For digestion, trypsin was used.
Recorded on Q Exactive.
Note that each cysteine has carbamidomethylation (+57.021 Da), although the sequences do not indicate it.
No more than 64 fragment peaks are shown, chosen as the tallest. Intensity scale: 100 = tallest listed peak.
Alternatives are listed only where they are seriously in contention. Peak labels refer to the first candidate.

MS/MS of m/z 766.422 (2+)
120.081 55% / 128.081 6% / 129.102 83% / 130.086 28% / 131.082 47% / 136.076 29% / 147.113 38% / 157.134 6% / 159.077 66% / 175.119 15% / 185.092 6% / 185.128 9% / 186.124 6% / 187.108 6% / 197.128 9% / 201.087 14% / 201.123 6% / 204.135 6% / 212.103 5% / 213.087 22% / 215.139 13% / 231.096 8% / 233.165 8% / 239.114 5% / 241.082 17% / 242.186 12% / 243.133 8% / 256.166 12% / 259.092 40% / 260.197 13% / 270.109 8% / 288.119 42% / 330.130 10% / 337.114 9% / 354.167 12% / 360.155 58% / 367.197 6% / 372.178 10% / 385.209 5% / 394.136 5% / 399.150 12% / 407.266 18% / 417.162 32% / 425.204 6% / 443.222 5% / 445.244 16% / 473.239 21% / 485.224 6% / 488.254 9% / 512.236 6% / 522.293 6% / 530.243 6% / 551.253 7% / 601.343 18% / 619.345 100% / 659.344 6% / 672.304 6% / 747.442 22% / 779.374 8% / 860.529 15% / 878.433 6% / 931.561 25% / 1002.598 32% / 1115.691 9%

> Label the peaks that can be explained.
| m/z | ion |
|---|---|
| 147.113 | y1 |
| 260.197 | y2 |
| 407.266 | y3 |
| 522.293 | y4 |
| 619.345 | y5 |
| 747.442 | y6 |
| 860.529 | y7 |
| 931.561 | y8 |
| 1002.598 | y9 |
| 1115.691 | y10 |
| 159.077 | b2 |
| 288.119 | b3 |
| 417.162 | b4 |
| 530.243 | b5 |
| 129.102 | y1-H2O |
| 130.086 | y1-NH3 |
| 242.186 | y2-H2O |
| 270.109 | b3-H2O |
| 399.150 | b4-H2O |
| 512.236 | b5-H2O |
| 131.082 | a2 |
| 157.134 | LA-CO internal |
| 185.092 | PD-CO internal |
| 185.128 | LA internal |
| 201.087 | AE internal |
| 213.087 | PD internal |
| 215.139 | EL-CO internal |
| 231.096 | EE-CO internal |
| 241.082 | EE-H2O internal |
| 243.133 | EL internal |
| 256.166 | LAA internal |
| 259.092 | EE internal |
| 330.130 | AEE internal |
| 354.167 | EEL-H2O internal |
| 360.155 | PDF internal |
| 372.178 | EEL internal |
| 385.209 | ELAA internal |
| 473.239 | PDFI internal |
| 488.254 | KPDF internal |
| 120.081 | Imm-F |

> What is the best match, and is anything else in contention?
SAEELAALKPDFIK [firm, 99%]